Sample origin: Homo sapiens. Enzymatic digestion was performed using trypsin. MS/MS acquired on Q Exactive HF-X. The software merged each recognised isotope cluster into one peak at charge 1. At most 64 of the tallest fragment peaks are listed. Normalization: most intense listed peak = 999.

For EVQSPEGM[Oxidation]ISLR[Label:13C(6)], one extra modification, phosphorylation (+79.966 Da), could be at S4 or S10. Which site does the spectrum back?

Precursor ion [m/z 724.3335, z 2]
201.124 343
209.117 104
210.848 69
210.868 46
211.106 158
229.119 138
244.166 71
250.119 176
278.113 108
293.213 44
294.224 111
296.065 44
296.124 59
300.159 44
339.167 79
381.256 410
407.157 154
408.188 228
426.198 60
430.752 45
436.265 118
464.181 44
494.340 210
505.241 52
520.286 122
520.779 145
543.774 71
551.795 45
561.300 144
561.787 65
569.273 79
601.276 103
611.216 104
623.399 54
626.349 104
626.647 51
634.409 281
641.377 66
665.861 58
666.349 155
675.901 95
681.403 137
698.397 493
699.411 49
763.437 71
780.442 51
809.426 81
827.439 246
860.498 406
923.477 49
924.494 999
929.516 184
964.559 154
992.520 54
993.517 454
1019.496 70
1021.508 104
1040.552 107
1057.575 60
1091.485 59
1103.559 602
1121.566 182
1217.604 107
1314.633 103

The peptide is EVQS[Phospho]PEGM[Oxidation]ISLR[Label:13C(6)], with the modification on S4. Compatible with y3+ at 381.256, y6+ at 698.397 and y8+ at 924.494: S4. Not compatible: S10.

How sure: 99%
What each peak is: 201.124: a2+; 211.106: b2-H2O+; 229.119: b2+; 294.224: y2+; 296.065: internal QS[Phospho]; 339.167: b3-H2O+; 381.256: y3+; 426.198: b4-H3PO4+; 494.340: y4+; 601.276: y10-H2O++; 641.377: y5+; 698.397: y6+; 763.437: y7-CH4SO+; 809.426: y7-H2O+; 827.439: y7+; 860.498: y8-CH4SO+; 924.494: y8+; 993.517: y9-H3PO4+; 1091.485: y9+; 1121.566: y10-H3PO4+